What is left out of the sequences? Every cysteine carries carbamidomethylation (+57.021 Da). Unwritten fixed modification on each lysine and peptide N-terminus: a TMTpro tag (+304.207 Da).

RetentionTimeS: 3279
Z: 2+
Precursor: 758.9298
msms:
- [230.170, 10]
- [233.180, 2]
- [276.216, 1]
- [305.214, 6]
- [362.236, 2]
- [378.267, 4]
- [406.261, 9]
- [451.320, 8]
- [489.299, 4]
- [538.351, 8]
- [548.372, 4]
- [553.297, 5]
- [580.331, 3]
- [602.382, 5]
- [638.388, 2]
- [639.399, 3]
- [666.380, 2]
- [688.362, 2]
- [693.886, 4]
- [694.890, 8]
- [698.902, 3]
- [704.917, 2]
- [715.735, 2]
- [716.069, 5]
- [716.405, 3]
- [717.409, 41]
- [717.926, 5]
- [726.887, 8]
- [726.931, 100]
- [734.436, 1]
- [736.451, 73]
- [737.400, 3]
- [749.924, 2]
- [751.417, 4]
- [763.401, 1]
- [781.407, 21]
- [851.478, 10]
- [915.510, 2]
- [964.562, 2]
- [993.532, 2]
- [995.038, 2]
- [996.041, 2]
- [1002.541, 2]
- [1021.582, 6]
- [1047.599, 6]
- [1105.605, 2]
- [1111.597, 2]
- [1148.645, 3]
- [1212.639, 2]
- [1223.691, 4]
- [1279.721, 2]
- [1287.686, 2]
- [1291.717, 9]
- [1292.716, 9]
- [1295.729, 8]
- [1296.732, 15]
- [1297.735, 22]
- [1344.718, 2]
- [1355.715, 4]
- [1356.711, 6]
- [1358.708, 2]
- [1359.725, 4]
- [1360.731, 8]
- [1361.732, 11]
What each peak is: 451.320 = y1; 538.351 = y2; 639.399 = y3; 736.451 = y4; 851.478 = y5; 964.562 = y6; 1111.597 = y7; 406.261 = b1; 553.297 = b2; 666.380 = b3; 781.407 = b4; 1047.599 = y7-CH4SO; 489.299 = b2-CH4SO; 602.382 = b3-CH4SO; 717.409 = b4-CH4SO; 763.401 = b4-H2O; 915.510 = b6-CH4SO; 1002.541 = b7-CH4SO; 378.267 = a1; 638.388 = a3; 726.931 = prec-CH4SO++; 749.924 = prec-H2O++; 305.214 = tag ion
Putative peptide: TM(ox)IDPTSK
Chance of being right: 99%
PTMs: oxidation on M2 | Formula: C53[13C]14H115N11[15N]4O21S | Precursor mass error: -0.9 ppm | Intensity explained: 62% | Bonds covered: 7 of 7 | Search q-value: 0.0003 | Organism: Homo sapiens | Observed mass: 1515.845 Da

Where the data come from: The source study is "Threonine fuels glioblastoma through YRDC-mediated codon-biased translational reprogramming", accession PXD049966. The sample was taken from Homo sapiens. Cell pellets lysed in NP-40 buffer with protease and phosphatase inhibitors; 50 µg protein trypsin-digested, TMTpro labelled, fractionated, and analysed on an Orbitrap Fusion Lumos with MS2 acquisition. Conditions of this sample: strain: GSC456; material: glioblastoma stem cells; health: glioblastoma; fraction: 04. Cleavage enzyme: trypsin. Instrument and fragmentation method: Orbitrap Fusion Lumos, HCD.